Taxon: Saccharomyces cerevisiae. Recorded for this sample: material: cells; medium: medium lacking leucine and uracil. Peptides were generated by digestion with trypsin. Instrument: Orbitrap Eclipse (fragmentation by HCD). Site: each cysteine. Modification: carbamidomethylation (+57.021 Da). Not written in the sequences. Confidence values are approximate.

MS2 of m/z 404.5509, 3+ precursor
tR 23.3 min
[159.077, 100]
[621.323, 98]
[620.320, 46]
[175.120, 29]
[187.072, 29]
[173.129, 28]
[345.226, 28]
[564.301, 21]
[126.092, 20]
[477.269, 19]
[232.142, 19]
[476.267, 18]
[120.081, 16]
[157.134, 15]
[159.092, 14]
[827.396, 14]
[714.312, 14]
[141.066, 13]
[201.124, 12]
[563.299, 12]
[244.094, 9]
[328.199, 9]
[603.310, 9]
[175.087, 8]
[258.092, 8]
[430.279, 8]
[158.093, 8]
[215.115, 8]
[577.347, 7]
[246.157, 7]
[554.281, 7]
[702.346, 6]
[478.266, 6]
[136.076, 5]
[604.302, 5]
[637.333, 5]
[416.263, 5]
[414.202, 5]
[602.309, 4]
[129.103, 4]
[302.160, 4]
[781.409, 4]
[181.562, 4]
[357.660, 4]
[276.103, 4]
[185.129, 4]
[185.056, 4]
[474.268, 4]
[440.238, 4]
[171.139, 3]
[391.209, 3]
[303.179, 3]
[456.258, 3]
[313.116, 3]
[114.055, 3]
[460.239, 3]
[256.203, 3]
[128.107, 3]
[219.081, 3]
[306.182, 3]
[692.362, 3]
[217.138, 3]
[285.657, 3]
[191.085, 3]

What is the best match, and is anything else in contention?
1. TVAILCNHQR (near certain, 99%)

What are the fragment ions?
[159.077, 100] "?"
[621.323, 98] "?"
[620.320, 46] "?"
[175.120, 29] "y1+"
[187.072, 29] "?"
[173.129, 28] "a2+"
[345.226, 28] "?"
[564.301, 21] "?"
[126.092, 20] "?"
[477.269, 19] "?"
[232.142, 19] "?"
[476.267, 18] "?"
[120.081, 16] "?"
[157.134, 15] "?"
[159.092, 14] "?"
[827.396, 14] "y6+"
[714.312, 14] "y5+"
[141.066, 13] "?"
[201.124, 12] "b2+"
[563.299, 12] "?"
[244.094, 9] "?"
[328.199, 9] "?"
[603.310, 9] "?"
[175.087, 8] "?"
[258.092, 8] "?"
[430.279, 8] "?"
[158.093, 8] "y1-NH3+"
[215.115, 8] "?"
[577.347, 7] "?"
[246.157, 7] "?"
[554.281, 7] "y4+"
[702.346, 6] "?"
[478.266, 6] "?"
[136.076, 5] "?"
[604.302, 5] "?"
[637.333, 5] "?"
[416.263, 5] "?"
[414.202, 5] "y6++"
[602.309, 4] "?"
[129.103, 4] "?"
[302.160, 4] "?"
[781.409, 4] "?"
[181.562, 4] "?"
[357.660, 4] "y5++"
[276.103, 4] "?"
[185.129, 4] "?"
[185.056, 4] "?"
[474.268, 4] "?"
[440.238, 4] "y3+"
[171.139, 3] "?"
[391.209, 3] "?"
[303.179, 3] "y2+"
[456.258, 3] "?"
[313.116, 3] "?"
[114.055, 3] "?"
[460.239, 3] "?"
[256.203, 3] "?"
[128.107, 3] "?"
[219.081, 3] "?"
[306.182, 3] "?"
[692.362, 3] "?"
[217.138, 3] "?"
[285.657, 3] "?"
[191.085, 3] "?"
Probable second peptide in the scan: DAGSMLGR, 2+, precursor 403.70. Ions: b2+ 187.072; y2+ 232.142; b3+ 244.094; y3+ 345.226; y4+ 476.267; y5+ 563.299; y6+ 620.320